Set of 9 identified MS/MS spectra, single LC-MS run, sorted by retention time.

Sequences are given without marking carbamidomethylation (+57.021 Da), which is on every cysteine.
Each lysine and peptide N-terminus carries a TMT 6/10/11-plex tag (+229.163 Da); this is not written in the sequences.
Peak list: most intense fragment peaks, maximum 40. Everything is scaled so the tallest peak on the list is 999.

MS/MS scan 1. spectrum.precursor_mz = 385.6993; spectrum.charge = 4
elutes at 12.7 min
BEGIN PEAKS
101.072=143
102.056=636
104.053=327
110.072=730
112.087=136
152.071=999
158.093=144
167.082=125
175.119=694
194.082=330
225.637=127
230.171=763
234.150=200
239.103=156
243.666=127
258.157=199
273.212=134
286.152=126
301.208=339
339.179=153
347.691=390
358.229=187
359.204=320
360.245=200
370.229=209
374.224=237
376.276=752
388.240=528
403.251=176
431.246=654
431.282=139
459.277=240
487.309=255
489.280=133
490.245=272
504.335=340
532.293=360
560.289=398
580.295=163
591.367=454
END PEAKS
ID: ASAEEEPHRER
Match probability: 99%
Elemental formula: C60[13C]4H103N20[15N]O23
Labelled peaks:
230.171,intact tag
110.072,imm. H
175.119,y1
102.056,imm. E
388.240,b2
347.691,y5 2+
301.208,b1
459.277,b3
370.229,b2-H2O
360.245,a2
580.295,y4-NH3
339.179,y5-NH3 2+
158.093,y1-NH3
431.282,a3
112.087,imm. R-NH3
273.212,a1
286.152,y2-H2O

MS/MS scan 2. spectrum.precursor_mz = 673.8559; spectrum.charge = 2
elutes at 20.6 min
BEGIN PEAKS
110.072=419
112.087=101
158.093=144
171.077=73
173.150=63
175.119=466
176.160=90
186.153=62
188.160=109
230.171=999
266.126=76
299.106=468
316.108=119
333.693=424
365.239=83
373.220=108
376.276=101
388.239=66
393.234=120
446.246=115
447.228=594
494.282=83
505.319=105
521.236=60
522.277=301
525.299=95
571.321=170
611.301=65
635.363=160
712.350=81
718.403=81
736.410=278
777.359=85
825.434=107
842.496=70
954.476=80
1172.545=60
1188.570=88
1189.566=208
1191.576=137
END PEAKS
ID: YEITHQGNR
Match probability: 99%
Elemental formula: C55[13C]4H92N17[15N]O18
Labelled peaks:
230.171,intact tag
175.119,y1
110.072,imm. H
522.277,b2
736.410,b4
635.363,b3
158.093,y1-NH3
393.234,b1
825.434,y7
112.087,imm. R-NH3
494.282,a2
365.239,a1
718.403,b4-H2O
712.350,y6
954.476,y8
611.301,y5

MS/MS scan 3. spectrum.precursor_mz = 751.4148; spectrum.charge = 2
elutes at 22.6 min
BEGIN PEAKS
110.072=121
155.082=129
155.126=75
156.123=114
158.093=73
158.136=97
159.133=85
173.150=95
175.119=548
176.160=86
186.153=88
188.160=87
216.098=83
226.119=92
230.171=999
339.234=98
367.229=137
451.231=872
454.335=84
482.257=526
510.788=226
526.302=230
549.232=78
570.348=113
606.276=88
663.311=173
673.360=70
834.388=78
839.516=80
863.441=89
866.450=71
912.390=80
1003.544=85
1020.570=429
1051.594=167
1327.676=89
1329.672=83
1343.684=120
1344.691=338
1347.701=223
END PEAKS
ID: HDKPDFER
Match probability: 99%
Elemental formula: C61[13C]8H106N16[15N]2O19
Labelled peaks:
230.171,intact tag
451.231,y3
175.119,y1
482.257,b2
1020.570,y6
526.302,b5 2+
510.788,y6 2+
663.311,y5
1051.594,b5
367.229,b1
110.072,imm. H
570.348,DKP internal
339.234,a1
1003.544,y6-NH3
839.516,b3
549.232,y4-NH3
158.093,y1-NH3

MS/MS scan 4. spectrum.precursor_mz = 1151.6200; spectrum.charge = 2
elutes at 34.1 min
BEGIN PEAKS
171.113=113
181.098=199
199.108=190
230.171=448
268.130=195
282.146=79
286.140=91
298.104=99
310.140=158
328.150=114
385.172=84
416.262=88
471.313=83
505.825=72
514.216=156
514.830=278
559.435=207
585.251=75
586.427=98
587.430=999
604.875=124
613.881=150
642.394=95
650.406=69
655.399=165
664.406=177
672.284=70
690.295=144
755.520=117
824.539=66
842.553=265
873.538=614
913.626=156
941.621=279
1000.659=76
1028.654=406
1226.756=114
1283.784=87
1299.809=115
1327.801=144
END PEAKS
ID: KPASVSPTTPTSPTEGEAS
Match probability: 90%
Elemental formula: C93[13C]8H166N22[15N]2O36
Labelled peaks:
587.430,b1
230.171,intact tag
1028.654,b6
941.621,b5
842.553,b4
559.435,a1
181.098,PT-H2O internal
268.130,SPT-H2O internal
199.108,PT internal
664.406,b9 2+
655.399,b9-H2O 2+
310.140,PTE-H2O internal
913.626,a5
514.216,PTEGE internal
1327.801,b9
690.295,y7
755.520,b3
1299.809,a9
328.150,PTE internal
1226.756,b8
171.113,PT-CO internal
286.140,SPT internal
385.172,PTEG internal
1000.659,a6
585.251,PTEGEA internal
672.284,y7-H2O
824.539,b4-H2O

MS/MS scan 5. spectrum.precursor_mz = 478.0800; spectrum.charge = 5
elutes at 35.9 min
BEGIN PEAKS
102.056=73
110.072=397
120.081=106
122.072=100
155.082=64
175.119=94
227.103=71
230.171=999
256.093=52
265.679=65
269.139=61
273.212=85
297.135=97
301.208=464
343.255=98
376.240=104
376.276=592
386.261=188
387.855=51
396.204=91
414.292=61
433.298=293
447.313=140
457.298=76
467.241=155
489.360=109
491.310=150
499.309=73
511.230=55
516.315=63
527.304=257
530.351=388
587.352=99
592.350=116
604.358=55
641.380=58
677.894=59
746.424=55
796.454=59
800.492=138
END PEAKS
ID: APEPKPEFHVHEPGK
Match probability: 99%
Elemental formula: C102[13C]12H175N24[15N]3O28
Labelled peaks:
230.171,intact tag
376.276,y1
301.208,b1
110.072,imm. H
530.351,y3
433.298,y2
527.304,b3
491.310,b5 2+
120.081,imm. F
273.212,a1
499.309,a3
102.056,imm. E
227.103,PE internal
265.679,y3 2+
155.082,PG internal
677.894,b8 2+
796.454,y5
641.380,y4-H2O
746.424,b9 2+
604.358,b7 2+
511.230,PEFH internal

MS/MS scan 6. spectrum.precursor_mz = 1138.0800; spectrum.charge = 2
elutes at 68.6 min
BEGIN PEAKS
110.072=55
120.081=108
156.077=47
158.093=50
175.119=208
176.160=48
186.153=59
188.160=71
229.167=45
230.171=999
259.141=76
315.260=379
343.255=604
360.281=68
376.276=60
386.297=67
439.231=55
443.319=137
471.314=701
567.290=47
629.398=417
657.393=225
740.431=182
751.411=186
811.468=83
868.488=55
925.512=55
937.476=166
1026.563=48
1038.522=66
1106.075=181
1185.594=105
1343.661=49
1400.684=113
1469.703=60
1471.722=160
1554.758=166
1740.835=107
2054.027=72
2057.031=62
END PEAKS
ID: LQWM(ox)AGGTFTGEALQYTR
Match probability: 99%
Elemental formula: C99[13C]4H156N25[15N]O30S
Labelled peaks:
230.171,intact tag
471.314,b2
343.255,b1
629.398,a3
315.260,a1
657.393,b3
175.119,y1
751.411,y6
740.431,b4-CH4SO
1106.075,p-CH4SO 2+
937.476,y8
1554.758,y15-CH4SO
1471.722,y14
443.319,a2
1400.684,y13
120.081,imm. F
1740.835,y16-CH4SO
1185.594,y10
811.468,b5-CH4SO
259.141,y2-NH3
1038.522,y9
868.488,b6-CH4SO
925.512,b7-CH4SO
439.231,y3
158.093,y1-NH3
1343.661,y12
1026.563,b8-CH4SO
567.290,y4

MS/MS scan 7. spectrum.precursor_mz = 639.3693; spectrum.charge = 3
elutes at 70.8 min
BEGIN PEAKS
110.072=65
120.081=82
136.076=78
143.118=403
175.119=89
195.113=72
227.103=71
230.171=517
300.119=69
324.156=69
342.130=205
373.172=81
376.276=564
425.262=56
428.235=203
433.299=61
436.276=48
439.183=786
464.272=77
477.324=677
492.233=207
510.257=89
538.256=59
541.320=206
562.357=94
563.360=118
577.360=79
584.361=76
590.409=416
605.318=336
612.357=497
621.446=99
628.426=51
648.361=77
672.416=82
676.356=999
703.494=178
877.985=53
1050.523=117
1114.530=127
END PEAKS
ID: M(ox)DLAPPEDVLLTK
Match probability: 99%
Elemental formula: C80[13C]8H148N16[15N]2O26S
Labelled peaks:
676.356,b4
439.183,PPED internal
477.324,y2
376.276,y1
230.171,intact tag
612.357,y9-NH3 2+
590.409,y3
605.318,b3
492.233,b2
541.320,b3-CH4SO
342.130,PED internal
428.235,b2-CH4SO
703.494,y4
1114.530,b8
648.361,a4
195.113,PP internal
227.103,PE internal
324.156,PPE internal
538.256,PPEDV internal

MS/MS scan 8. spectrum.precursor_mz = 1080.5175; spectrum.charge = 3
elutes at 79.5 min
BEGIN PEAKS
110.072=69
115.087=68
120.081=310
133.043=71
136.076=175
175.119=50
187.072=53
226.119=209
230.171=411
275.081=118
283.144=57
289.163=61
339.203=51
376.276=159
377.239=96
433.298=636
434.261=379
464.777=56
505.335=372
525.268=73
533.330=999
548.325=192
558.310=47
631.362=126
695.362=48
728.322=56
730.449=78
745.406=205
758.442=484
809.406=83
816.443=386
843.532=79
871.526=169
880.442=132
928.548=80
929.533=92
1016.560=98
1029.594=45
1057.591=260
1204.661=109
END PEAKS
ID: FGVPQIGEFYGATECNCSIANM(ox)DGK
Match probability: 99%
Elemental formula: C134[13C]8H217N33[15N]2O45S3
Labelled peaks:
533.330,b3
433.298,y2
758.442,b5
230.171,intact tag
816.443,y6-CH4SO
434.261,b2
505.335,a3
120.081,imm. F
1057.591,b8
226.119,PQ internal
745.406,y5-CH4SO
548.325,y3
136.076,imm. Y
871.526,b6
376.276,y1
880.442,y6
631.362,y4-CH4SO
275.081,CN internal
1204.661,b9
1016.560,y8-CH4SO
377.239,b1
929.533,y7-CH4SO
809.406,y5
928.548,b7
843.532,a6
730.449,a5
525.268,PQIGE internal
133.043,imm. C(cam)
187.072,GE internal
339.203,PQI internal
695.362,y4
1029.594,a8

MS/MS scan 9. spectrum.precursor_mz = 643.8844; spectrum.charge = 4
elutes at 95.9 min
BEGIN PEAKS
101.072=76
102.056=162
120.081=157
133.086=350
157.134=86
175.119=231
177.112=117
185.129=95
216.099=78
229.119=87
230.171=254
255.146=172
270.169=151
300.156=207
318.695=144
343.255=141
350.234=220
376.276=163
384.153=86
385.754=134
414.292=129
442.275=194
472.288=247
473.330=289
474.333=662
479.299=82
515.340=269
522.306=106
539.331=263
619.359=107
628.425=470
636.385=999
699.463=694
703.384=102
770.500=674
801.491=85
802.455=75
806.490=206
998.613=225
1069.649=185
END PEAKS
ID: LATLAALDALAQSQGLGLPPPAVR
Match probability: 99%
Elemental formula: C113[13C]4H199N30[15N]O33
Labelled peaks:
636.385,y6
699.463,b5
770.500,b6
628.425,b4
515.340,b3
539.331,y5
230.171,intact tag
175.119,y1
998.613,b8
300.156,ALD internal
806.490,y8
442.275,y4
1069.649,b9
270.169,y5 2+
318.695,y6 2+
343.255,b1
414.292,b2
619.359,y6-NH3
522.306,y5-NH3
185.129,LA internal
229.119,LD internal
157.134,LA-CO internal
216.099,QS internal
101.072,imm. Q

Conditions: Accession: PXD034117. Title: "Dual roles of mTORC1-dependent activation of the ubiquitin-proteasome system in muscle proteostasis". Organism: Mus musculus. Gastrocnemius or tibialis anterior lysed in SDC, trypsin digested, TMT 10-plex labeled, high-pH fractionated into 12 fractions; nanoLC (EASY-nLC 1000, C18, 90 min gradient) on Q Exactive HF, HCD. Experimental condition: material: skeletal muscle. Cleaved with trypsin. Measurements were performed with Q Exactive HF as the instrument.